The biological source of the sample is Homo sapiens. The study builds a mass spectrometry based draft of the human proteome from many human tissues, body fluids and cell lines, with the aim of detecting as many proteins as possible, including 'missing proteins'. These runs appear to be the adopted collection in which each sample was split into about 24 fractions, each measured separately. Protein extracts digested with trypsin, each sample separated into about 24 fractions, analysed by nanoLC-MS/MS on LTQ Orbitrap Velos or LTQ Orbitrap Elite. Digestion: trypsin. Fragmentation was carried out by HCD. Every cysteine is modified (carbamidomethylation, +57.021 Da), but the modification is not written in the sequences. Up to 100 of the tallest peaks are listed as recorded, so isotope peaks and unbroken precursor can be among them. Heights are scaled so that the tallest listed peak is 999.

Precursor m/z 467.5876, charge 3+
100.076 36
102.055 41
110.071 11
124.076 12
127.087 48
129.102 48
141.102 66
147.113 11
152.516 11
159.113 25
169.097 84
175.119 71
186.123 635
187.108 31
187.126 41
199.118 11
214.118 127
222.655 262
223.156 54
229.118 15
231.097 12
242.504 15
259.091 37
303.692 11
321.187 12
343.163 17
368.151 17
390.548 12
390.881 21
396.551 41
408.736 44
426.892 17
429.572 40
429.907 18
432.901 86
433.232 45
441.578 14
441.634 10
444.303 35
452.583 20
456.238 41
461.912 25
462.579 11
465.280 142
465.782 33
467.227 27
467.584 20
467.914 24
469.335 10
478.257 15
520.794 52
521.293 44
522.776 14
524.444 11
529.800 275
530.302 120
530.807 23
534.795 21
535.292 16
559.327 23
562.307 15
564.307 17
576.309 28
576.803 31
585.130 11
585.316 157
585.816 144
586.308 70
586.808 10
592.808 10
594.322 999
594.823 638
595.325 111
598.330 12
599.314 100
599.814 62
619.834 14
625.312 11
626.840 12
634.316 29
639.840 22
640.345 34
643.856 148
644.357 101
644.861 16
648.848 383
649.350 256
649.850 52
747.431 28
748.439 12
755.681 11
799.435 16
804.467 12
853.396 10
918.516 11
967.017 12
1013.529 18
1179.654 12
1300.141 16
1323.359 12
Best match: NVEELKEDLRR (0.99)
Mods: none
Elemental formula: C58H101N19O21
From protein: Glucosylceramide transporter ABCA12 (ABCA12, Q86UK0)
Position in protein: 561-571
Organism: Homo sapiens
Peaks accounted for: immonium E 102.055; y1 175.119; a2 186.123; a2 13C 187.126; b2 214.118; y3 2+ 222.655; y3 2+ 13C 223.156; int. VE 229.118; int. EE-CO 231.097; int. EE 259.091; b3 343.163; y9 3+ 396.551; y6 2+ 408.736; y10 3+ 429.572; y10 3+ 13C 429.907; y3 444.303; precursor-NH3 3+ 461.912; y7 2+ 465.280; y7 2+ 13C 465.782; precursor 3+ 467.584; precursor 3+ 13C 467.914; y8-H2O 2+ 520.794; y8-H2O 2+ 13C 521.293; y8 2+ 529.800; y8 2+ 13C 530.302; y8 2+ 13C2 530.807; y4 559.327; y9-H2O 2+ 585.316; y9-H2O 2+ 13C 585.816; y9 2+ 594.322; y9 2+ 13C 594.823; y9 2+ 13C2 595.325; y10 2+ 643.856; y10 2+ 13C 644.357; y10 2+ 13C2 644.861; y6-NH3 799.435